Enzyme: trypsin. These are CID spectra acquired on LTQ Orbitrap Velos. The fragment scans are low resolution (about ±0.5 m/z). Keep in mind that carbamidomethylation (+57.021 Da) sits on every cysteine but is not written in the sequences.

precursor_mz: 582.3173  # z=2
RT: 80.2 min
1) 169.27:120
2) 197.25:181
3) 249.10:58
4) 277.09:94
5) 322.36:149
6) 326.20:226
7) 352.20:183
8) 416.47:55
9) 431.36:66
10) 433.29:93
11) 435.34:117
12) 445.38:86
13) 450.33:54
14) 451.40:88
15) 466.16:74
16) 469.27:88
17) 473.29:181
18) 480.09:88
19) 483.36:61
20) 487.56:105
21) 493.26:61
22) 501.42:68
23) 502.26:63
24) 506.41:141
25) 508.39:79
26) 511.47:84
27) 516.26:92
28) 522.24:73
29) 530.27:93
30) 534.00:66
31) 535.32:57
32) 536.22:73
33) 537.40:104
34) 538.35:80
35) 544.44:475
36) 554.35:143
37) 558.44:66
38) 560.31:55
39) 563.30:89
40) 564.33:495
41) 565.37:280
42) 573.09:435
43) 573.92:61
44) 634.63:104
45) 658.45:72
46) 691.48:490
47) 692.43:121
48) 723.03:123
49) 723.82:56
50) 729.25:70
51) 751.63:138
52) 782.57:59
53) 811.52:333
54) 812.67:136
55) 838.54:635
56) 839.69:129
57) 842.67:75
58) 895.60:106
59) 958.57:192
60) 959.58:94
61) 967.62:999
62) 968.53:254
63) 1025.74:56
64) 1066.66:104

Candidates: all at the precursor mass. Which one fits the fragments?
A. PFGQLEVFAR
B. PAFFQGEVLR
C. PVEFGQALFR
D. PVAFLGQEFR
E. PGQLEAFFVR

C. Looking at matched b and y ions, we get 3 for A, 5 for B, 16 for C, 7 for D and 2 for E.

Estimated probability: 0.99
What each peak is: 169.27 [a2] | 197.25 [b2] | 322.36 [y2] | 326.20 [b3] | 435.34 [y3] | 445.38 [a4] | 473.29 [b4] | 506.41 [y4] | 530.27 [b5] | 534.00 [y9 2+] | 573.09 [precursor-H2O 2+] | 658.45 [b6] | 691.48 [y6] | 692.43 [y6 isotope] | 838.54 [y7] | 839.69 [y7 isotope] | 842.67 [b8] | 967.62 [y8] | 968.53 [y8 isotope] | 1066.66 [y9]